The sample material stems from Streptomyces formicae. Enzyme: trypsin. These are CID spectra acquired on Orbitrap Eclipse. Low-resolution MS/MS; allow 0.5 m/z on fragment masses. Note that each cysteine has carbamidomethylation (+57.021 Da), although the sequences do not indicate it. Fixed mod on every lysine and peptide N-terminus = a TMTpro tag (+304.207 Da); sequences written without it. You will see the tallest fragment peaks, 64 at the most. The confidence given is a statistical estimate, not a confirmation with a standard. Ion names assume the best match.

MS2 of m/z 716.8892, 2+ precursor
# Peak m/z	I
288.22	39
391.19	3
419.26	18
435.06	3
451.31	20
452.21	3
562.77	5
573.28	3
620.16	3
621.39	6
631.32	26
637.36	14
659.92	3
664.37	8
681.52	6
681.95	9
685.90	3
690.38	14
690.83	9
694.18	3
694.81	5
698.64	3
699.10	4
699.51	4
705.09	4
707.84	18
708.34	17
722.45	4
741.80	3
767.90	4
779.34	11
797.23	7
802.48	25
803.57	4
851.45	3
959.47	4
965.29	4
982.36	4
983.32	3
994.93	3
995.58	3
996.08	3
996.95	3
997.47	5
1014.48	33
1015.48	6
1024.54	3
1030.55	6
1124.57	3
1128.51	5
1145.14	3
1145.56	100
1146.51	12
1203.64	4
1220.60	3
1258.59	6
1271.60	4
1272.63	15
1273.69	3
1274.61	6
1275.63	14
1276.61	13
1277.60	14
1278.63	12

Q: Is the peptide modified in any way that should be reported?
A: The answer is no.

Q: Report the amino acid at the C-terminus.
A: Arginine, written R.

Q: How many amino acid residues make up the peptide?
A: Peptide length = 10 residues.

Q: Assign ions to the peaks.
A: y2 +LR 288.22, y7 802.48, y9 +PD 1014.48, b1 +N 419.26, b3 +PD 631.32, b6 +TNL 959.47, b7 +A 1030.55, b8 +D 1145.56, b9 +L 1258.59, y9-NH3 997.47, b8-NH3 1128.51, a1 391.19, precursor-H2O²⁺ 707.84, y7 isotope 803.57, y9 isotope 1015.48, b8 isotope 1146.51

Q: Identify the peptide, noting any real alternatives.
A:
#1 NPDTNLADLR 0.99

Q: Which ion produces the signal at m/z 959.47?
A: m/z 959.47 represents b6, namely the first 6 residues (NPDTNL), charge 1+.

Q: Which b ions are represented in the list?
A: b1, b3, b6, b7, b8 and b9.

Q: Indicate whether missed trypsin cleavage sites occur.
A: Zero missed sites.

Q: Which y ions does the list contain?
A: y2, y7 and y9.